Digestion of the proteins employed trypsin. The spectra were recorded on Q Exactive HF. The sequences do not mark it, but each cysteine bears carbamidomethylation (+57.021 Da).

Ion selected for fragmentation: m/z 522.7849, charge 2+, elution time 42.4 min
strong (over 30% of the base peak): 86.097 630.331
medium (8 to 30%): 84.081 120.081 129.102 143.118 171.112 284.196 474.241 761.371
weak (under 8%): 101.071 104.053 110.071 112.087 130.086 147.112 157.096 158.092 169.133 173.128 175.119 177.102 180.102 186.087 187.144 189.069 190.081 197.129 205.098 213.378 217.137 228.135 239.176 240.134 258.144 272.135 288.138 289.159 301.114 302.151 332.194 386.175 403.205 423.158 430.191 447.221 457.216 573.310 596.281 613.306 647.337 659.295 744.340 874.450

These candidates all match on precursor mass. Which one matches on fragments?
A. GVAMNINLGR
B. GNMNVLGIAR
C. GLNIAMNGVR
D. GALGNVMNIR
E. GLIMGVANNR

Option E, GLIMGVANNR.

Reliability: 0.99
Ions assigned:
- imm L/I, 86.097
- imm M, 104.053
- imm R-NH3, 112.087
- int. GV-CO, 129.102
- a2, 143.118
- int. GV, 157.096
- y1-NH3, 158.092
- b2, 171.112
- y1, 175.119
- int. AN, 186.087
- int. MG, 189.069
- int. GVA, 228.135
- y2-NH3, 272.135
- b3, 284.196
- int. MGV, 288.138
- y2, 289.159
- int. IMG, 302.151
- y3-NH3, 386.175
- y3, 403.205
- y4-NH3, 457.216
- y4, 474.241
- y5, 573.310
- y6-NH3, 613.306
- y6, 630.331
- y7-NH3, 744.340
- y7, 761.371
- y8, 874.450